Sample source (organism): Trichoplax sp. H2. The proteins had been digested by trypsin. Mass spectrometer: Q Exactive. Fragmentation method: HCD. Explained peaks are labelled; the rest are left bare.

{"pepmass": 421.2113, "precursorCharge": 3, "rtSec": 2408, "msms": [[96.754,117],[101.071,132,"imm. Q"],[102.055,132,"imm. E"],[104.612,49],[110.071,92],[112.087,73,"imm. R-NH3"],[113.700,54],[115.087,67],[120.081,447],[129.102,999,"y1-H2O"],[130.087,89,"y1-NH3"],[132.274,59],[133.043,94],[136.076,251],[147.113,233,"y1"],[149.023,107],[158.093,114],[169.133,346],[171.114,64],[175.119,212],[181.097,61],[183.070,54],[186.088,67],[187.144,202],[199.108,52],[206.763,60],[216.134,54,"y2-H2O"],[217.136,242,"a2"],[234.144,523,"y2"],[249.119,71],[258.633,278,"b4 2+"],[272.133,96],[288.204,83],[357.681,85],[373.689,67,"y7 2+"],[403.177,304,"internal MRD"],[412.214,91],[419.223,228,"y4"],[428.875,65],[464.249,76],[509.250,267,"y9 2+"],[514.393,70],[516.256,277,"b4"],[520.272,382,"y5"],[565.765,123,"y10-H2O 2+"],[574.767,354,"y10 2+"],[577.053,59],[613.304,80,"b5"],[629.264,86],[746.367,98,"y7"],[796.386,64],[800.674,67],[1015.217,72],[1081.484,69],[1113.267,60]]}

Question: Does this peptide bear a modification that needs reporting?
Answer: No modifications to list.

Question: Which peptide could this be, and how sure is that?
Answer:
  IMRDPETGQSK [almost certain]

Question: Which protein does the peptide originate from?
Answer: Splicing factor 3B subunit 4 (TRIADDRAFT_26280, B3RZX2, Trichoplax adhaerens), residues 132 to 142.

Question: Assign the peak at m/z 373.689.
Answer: At m/z 373.689 the ion is y7 2+, which denotes the last 7 residues (PETGQSK), charge 2+.